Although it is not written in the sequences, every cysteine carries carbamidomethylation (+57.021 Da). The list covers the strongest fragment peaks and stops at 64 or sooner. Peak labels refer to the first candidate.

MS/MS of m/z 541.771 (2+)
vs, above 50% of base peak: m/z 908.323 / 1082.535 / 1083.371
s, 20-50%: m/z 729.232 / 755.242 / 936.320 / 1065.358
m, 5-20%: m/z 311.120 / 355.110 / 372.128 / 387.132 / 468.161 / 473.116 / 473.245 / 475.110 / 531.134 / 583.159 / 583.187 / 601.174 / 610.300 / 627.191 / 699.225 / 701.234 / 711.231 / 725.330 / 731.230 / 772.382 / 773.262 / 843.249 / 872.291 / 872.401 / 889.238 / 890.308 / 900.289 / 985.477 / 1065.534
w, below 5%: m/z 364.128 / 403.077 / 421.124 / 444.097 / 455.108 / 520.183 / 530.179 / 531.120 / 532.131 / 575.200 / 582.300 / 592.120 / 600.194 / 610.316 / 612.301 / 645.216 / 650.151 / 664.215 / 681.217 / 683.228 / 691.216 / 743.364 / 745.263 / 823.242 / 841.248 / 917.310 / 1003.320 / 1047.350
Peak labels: b(4) = 473.245; a(5) = 582.300; b(5) = 610.300; y(7) = 725.330; y(8) = 872.401; y(9) = 985.477; precursor = 1082.535
Interpretation: PLFDHPSGGR
Confidence in the match: moderate, 80%
Next best: another sequence or form [very weak, 20%]

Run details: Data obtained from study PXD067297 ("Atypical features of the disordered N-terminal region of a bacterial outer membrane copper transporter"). The sample analysed here came from Caulobacter vibrioides NA1000. Conditions of this sample: strain: NA1000; medium: PYE. Digest: trypsin. Spectra were acquired on timsTOF Pro.